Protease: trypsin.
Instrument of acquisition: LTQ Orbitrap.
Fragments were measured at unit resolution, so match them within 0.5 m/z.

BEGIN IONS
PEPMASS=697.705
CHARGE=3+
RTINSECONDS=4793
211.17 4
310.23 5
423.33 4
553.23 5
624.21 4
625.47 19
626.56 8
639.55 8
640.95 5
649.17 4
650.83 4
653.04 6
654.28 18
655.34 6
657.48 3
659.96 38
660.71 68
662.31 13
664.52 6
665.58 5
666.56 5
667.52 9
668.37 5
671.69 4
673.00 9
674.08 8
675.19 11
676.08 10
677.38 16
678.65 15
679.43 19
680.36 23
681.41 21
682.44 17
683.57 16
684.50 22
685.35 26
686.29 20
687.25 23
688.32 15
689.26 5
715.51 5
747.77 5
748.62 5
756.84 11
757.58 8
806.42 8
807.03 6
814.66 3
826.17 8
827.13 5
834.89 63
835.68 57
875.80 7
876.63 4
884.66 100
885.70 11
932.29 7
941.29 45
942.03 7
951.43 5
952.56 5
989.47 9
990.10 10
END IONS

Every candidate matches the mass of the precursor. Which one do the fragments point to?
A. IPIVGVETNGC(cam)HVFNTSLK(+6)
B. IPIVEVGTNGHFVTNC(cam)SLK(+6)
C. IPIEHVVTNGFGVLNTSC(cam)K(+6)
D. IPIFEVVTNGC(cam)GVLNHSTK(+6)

A, that is, IPIVGVETNGC(cam)HVFNTSLK(+6).

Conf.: near certain
Peak assignments: y16(2+) at 884.66, y15(2+) at 834.89, y17(2+) at 941.29, y18(3+) at 659.96, y13(2+) at 756.84, y18(2+) at 989.47, y14(2+) at 806.42, b12(2+) at 639.55, y6 at 715.51, y8 at 951.43, b4 at 423.33, b2 at 211.17, y7 at 814.66